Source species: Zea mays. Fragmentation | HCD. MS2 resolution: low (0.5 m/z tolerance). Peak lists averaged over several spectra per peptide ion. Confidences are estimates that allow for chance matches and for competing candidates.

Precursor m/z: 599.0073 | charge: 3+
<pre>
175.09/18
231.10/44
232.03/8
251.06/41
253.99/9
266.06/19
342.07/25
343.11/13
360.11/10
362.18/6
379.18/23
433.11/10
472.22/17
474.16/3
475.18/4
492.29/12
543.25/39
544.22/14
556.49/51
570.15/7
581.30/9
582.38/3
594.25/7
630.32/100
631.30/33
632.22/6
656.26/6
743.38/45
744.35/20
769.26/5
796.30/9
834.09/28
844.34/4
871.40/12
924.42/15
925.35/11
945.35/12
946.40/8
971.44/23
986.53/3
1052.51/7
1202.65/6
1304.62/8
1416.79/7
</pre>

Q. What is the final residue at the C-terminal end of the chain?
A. The residue is arginine (R).

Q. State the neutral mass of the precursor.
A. 1794.000 Da, found by subtracting 1.00728 from the m/z and multiplying the difference by 3.

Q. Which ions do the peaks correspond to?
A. y1 175.09, y4 472.22, y5 543.25, y6 630.32, y7 743.38, y8 871.40, y9 986.53, y11 1202.65, y13 1416.79, y15++ 834.09, y15+++ 556.49, b2 266.06, b3 379.18, b4 492.29, b8 924.42, b9 1052.51, y3-NH3 342.07, b3-NH3 362.18, b4-NH3 475.18, y5 M+1 544.22, y6 M+1 631.30, y7 M+1 744.35, b8 M+1 925.35

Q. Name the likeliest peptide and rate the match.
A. KHIITESDKLSAIPSR
Match probability: 99%